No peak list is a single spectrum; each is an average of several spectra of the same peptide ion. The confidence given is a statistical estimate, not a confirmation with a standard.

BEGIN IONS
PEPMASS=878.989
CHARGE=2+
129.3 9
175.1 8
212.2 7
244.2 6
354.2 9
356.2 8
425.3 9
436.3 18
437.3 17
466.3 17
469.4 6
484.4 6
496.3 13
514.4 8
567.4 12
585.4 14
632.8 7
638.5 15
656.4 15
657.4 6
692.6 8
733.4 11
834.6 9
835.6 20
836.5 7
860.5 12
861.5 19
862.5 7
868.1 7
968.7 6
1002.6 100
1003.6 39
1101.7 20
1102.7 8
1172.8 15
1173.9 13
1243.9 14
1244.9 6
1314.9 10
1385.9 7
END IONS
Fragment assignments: 129.3 [b2], 175.1 [y1], 212.2 [b3-H2O], 354.2 [b5-H2O], 425.3 [b6-H2O], 466.3 [y4], 496.3 [b7-H2O], 514.4 [b7], 567.4 [b8-H2O], 585.4 [b8], 638.5 [b9-H2O], 656.4 [b9], 657.4 [b9 M+1], 733.4 [y7], 834.6 [y8], 1002.6 [y10], 1003.6 [y10 M+1], 1101.7 [y11], 1102.7 [y11 M+1], 1172.8 [y12], 1173.9 [y12 M+1], 1243.9 [y13], 1244.9 [y13 M+1], 1314.9 [y14], 1385.9 [y15]
Sequence: GATAAAAAAVPATPVAPPPR (very strong)
Modifications: none | Elemental formula: C78H129N23O23 | Calculated monoisotopic mass: 1755.9632 Da | Backbone bonds with an ion: 11 of 19 | Residues the ladder does not order: G1-A2, T3-A5, P11-A12, P14-A16

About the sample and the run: Material from Zea mays was analysed. The experiment used HCD for fragmentation. Expect fragment mass errors of up to 0.5 m/z.